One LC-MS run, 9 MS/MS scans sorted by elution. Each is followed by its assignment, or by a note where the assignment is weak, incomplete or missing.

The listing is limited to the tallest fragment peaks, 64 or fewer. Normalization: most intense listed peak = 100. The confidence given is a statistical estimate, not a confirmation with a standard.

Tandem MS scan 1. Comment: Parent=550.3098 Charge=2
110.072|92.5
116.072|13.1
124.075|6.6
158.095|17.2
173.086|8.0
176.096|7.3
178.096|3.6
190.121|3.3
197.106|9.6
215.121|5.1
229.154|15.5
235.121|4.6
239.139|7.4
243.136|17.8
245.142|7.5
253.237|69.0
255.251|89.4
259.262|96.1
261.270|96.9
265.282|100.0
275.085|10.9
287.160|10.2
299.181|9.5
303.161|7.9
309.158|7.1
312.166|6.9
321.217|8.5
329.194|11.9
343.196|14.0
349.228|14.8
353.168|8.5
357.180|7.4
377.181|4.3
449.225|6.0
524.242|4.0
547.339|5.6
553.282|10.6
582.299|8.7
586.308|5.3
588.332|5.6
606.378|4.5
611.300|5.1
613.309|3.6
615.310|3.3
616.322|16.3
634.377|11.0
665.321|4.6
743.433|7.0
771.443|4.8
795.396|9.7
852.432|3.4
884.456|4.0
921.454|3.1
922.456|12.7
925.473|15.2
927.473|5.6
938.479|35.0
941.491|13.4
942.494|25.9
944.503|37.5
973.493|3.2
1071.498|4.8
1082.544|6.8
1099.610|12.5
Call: [+304.2071]-LESHPGR, fairly high, 85%
Chemical formula: C41[13C]7H79N13[15N]2O14; Theoretical neutral mass: 1098.6106 Da
Identified fragments: imm. H (110.072); y1-NH3 (158.095); y3 (329.194); b3 (634.377); y5 (553.282); y3-NH3 (312.166); y4-NH3 (449.225); b2 (547.339); b4 (771.443); a3 (606.378)

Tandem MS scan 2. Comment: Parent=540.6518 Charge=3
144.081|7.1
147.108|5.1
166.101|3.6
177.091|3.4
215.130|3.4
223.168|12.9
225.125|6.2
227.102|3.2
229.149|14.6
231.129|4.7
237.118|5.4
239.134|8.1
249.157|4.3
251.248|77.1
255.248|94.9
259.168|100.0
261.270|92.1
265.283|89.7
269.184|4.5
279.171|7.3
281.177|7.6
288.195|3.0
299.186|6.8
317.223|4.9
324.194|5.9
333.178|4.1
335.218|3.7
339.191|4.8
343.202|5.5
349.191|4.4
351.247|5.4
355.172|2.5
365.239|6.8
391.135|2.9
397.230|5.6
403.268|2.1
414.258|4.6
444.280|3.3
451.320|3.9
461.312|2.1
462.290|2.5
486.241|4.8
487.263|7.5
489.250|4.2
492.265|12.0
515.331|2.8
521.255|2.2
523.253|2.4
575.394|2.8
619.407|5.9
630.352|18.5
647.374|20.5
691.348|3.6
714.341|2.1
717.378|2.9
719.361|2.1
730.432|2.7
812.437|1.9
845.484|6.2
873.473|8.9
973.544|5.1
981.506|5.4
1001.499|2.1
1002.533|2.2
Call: [+304.2071]-RADPEQPAK[+304.2071], fairly high, 90%
Chemical formula: C58[13C]14H120N16[15N]4O21; Theoretical neutral mass: 1618.9288 Da
Identified fragments: b3 (647.374); b3-NH3 (630.352); b6-H2O++ (492.265); b5 (873.473); b3++ (324.194); y3 (619.407); y1 (451.320); b2-NH3 (515.331); y4-NH3 (730.432); b1 (461.312)

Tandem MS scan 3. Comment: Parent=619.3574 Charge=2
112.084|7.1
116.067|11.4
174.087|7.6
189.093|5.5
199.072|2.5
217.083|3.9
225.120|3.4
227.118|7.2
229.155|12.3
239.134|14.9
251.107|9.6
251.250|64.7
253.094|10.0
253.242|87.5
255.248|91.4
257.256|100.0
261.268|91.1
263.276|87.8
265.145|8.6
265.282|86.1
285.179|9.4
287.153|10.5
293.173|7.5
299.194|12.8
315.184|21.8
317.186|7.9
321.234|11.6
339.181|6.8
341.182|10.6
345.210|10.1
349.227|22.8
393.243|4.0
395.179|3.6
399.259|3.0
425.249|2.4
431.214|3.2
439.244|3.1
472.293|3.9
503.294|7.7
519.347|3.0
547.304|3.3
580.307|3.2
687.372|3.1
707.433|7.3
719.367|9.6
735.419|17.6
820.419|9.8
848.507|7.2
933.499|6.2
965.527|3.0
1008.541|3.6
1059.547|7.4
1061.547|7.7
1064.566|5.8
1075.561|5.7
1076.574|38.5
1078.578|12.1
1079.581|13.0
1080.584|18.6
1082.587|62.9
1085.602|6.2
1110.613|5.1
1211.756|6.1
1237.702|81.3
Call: [+304.2071]-LTSEIQSR, fairly high, 90%
Chemical formula: C46[13C]7H93N13[15N]2O18; Theoretical neutral mass: 1236.6999 Da
Identified fragments: precursor (1237.702); b4 (735.419); y7 (820.419); y6 (719.367); y4 (503.294); b5 (848.507); b2 (519.347)

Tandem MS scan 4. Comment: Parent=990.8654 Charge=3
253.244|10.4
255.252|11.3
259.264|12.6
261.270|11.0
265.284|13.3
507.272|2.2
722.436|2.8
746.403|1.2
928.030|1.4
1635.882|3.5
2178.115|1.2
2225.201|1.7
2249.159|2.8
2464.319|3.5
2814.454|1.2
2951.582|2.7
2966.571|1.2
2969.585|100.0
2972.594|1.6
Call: [+304.2071]-SDPAAPASDSK[+304.2071]PSSAEAAPSSK[+304.2071], fairly high, 90%
Chemical formula: C108[13C]21H211N27[15N]6O45; Theoretical neutral mass: 2969.5763 Da
Identified fragments: y20 (2464.319); b11 (1635.882); y4 (722.436); b18 (2249.159); b2 (507.272); y17 (2225.201); y13++ (928.030); b5 (746.403); b17 (2178.115)

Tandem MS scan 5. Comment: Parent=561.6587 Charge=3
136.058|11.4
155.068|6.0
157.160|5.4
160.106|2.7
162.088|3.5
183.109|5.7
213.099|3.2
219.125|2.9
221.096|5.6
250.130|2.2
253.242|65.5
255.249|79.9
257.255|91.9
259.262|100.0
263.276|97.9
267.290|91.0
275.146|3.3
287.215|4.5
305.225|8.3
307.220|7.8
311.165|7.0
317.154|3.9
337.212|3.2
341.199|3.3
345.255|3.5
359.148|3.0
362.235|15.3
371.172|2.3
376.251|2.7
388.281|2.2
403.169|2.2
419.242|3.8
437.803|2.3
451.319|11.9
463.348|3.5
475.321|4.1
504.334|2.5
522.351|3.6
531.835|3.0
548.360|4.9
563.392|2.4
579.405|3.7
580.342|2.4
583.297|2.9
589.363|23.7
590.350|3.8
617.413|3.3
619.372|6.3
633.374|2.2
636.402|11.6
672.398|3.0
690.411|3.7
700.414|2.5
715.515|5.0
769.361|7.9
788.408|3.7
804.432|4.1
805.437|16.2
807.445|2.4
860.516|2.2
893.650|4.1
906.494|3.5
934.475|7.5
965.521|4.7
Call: [+304.2071]-GLNTDELGQK[+304.2071], fairly high, 90%
Chemical formula: C60[13C]14H125N15[15N]4O24; Theoretical neutral mass: 1681.9496 Da
Identified fragments: b3 (589.363); b5 (805.437); b1 (362.235); y1 (451.319); y3 (636.402); b6 (934.475); y3-NH3 (619.372); b2 (475.321); b4 (690.411); b5-NH3 (788.408); b4-H2O (672.398); y5-H2O (860.516)

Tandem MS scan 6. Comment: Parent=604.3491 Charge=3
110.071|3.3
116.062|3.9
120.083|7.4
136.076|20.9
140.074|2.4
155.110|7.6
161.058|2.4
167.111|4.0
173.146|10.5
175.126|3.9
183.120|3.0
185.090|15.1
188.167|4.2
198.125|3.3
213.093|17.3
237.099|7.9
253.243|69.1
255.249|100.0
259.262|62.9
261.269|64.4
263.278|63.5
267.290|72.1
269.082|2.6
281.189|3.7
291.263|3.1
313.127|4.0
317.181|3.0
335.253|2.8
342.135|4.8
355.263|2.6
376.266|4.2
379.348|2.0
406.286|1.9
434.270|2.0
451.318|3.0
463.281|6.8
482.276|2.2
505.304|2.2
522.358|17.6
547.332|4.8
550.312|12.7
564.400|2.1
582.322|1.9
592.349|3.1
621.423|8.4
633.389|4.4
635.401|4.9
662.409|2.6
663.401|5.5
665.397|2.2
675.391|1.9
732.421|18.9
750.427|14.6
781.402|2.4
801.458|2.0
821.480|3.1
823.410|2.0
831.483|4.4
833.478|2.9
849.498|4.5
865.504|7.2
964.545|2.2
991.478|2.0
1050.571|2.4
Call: [+304.2071]-ASSLSVPDEVAK[+304.2071], fairly high, 90%
Chemical formula: C67[13C]14H137N15[15N]4O26; Theoretical neutral mass: 1810.0333 Da
Identified fragments: b5-H2O (732.421); y2 (522.358); b5 (750.427); b3 (550.312); y3 (621.423); y5 (865.504); b2 (463.281); b4 (663.401); a4 (635.401); b6 (849.498); b6-H2O (831.483); y1 (451.318)

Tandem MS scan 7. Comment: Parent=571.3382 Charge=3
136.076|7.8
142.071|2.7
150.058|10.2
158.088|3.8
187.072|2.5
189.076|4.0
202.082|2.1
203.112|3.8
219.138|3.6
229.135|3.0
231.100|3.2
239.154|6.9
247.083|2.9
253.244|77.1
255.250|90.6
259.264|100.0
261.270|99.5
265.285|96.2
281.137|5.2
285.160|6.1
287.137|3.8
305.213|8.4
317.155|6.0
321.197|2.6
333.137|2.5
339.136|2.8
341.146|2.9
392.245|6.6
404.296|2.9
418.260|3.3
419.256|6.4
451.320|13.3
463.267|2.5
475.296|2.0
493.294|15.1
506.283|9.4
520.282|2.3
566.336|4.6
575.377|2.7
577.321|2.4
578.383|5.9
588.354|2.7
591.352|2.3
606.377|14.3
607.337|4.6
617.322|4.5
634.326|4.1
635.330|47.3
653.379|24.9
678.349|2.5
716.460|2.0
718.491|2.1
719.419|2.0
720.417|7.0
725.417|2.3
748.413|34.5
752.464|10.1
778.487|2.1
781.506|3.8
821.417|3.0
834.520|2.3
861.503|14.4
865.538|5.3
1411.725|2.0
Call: [+304.2071]-NSELLVVSDK[+304.2071], high, 99%
Chemical formula: C63[13C]14H132N14[15N]4O24; Theoretical neutral mass: 1711.0013 Da
Identified fragments: b3 (635.330); b4 (748.413); y3 (653.379); b5 (861.503); y1 (451.320); b2 (506.283); tag ion (305.213); a4 (720.417); b1 (419.256); a3 (607.337); y2 (566.336); b3-H2O (617.322)

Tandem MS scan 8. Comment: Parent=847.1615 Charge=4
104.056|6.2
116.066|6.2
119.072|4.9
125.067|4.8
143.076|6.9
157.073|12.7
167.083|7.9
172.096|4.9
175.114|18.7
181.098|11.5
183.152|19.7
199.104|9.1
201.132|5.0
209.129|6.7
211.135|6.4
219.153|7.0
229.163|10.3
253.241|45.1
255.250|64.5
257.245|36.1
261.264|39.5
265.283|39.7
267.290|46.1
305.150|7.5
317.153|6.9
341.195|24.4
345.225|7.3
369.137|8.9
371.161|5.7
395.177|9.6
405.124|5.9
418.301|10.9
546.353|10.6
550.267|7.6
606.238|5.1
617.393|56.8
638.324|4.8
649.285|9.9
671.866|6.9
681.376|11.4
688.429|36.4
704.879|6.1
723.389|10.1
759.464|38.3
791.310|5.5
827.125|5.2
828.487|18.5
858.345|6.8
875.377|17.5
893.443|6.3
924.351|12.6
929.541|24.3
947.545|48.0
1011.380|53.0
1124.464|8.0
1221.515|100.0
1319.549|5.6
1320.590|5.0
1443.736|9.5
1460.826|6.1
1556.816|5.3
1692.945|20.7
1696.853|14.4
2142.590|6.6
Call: [+304.2071]-IQAAASTPTNTTASSDMIVPISC[+57.0215]DTNSGDR, fairly high, 90%
Chemical formula: C131[13C]7H230N38[15N]2O54S2; Theoretical neutral mass: 3384.6098 Da
Identified fragments: y11 (1221.515); b3 (617.393); y9 (1011.380); b7 (947.545); b5 (759.464); b4 (688.429); b7-H2O (929.541); b6-H2O (828.487); y16-NH3++ (875.377); y8 (924.351); b1 (418.301); b2 (546.353); y6 (649.285); y10 (1124.464); y12 (1320.590)

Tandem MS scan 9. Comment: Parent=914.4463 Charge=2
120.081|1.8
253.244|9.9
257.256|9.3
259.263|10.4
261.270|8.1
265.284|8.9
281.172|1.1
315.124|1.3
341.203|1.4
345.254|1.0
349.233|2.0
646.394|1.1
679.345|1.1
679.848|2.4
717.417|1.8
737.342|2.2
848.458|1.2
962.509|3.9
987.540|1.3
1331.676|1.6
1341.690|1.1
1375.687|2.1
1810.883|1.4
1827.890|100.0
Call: [+304.2071]-DQSLVEDMNSMVR, low, 60%
Identified fragments: precursor (1827.890); y6 (737.342)

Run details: This one is from Cricetulus griseus. The sample: run type: fraction series; strain: CHO-K1 GS; material: cells; extract: tryptic peptides, high pH reversed-phase fraction; fraction: fraction 2. Proteins were proteolysed with trypsin. Acquired on timsTOF Pro.